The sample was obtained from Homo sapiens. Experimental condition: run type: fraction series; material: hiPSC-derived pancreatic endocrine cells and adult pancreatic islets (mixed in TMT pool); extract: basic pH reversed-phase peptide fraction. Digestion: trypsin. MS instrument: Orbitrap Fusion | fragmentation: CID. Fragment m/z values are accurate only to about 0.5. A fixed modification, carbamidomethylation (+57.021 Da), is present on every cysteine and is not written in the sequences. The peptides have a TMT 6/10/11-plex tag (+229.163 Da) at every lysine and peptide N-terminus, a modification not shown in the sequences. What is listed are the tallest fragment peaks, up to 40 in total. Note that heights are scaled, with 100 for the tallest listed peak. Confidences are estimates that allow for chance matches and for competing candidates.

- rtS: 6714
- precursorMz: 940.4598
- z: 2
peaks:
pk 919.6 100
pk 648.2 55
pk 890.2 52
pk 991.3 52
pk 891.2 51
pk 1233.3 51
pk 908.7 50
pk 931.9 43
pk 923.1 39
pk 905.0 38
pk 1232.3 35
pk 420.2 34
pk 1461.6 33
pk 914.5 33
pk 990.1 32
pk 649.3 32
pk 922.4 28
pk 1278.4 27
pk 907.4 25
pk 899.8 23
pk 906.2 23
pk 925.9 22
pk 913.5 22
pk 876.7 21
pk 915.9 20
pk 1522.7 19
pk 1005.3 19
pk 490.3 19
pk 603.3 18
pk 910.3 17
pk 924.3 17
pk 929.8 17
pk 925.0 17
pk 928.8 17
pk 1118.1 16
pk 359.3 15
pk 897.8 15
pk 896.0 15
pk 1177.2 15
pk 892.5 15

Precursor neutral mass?
1878.905 Da, the result of (m/z minus 1.00728) times 2.

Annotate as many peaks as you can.
420.2 is y_3, 648.2 is y_5, 990.1 is y_8, 359.3 is b_1, 490.3 is b_2, 603.3 is b_3, 890.2 is b_6, 1232.3 is b_9

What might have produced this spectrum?
EMLTADNLDIDNMR
Confidence: confident, 99%

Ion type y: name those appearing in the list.
y3, y5 and y8.

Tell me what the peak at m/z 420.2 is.
The signal at m/z 420.2 corresponds to y_3, namely the last 3 residues (NMR), charge 1+.